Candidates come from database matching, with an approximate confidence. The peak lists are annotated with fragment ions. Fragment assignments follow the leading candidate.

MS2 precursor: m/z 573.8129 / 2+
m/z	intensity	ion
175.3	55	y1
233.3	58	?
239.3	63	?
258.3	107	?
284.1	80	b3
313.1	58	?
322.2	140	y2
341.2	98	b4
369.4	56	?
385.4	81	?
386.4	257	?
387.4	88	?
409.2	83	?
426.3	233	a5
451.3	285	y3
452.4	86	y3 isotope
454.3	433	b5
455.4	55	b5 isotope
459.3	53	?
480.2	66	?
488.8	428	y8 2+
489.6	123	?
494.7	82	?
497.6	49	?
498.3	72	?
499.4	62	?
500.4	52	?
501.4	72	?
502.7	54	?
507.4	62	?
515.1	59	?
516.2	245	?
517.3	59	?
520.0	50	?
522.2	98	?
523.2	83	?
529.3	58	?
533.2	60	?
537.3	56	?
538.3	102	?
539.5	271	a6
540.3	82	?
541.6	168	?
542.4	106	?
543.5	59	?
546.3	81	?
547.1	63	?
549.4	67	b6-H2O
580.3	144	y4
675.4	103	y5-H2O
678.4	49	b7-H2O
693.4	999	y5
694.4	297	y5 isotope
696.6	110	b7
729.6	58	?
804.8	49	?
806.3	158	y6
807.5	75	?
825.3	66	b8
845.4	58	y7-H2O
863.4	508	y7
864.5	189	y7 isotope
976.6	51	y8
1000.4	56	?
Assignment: GLLGLLEEM(+15.99)R (99%)
PTMs: oxidation on M9 | Elemental formula: C49H87N13O16S | Theoretical neutral mass: 1145.6114 Da | Precursor error: -0.2 ppm | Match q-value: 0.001

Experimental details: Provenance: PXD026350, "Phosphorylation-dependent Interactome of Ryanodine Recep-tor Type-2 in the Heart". Organism: Mus musculus. The study maps proteins that bind the cardiac ryanodine receptor RyR2 in mouse ventricles and asks how phosphorylation at serine 2814 changes these interactions. Wild-type ventricular lysates were pulled down with anti-RyR2 antibody, IgG isotype control or beads only. Parallel anti-RyR2 pull-downs were done from wild-type, S2814A (non-phosphorylatable) and S2814D (phosphomimetic) knock-in mice. For digestion, trypsin was used. Fragmentation was carried out by CID, with LTQ Orbitrap Discovery as the instrument. MS2 resolution: low (0.5 m/z tolerance).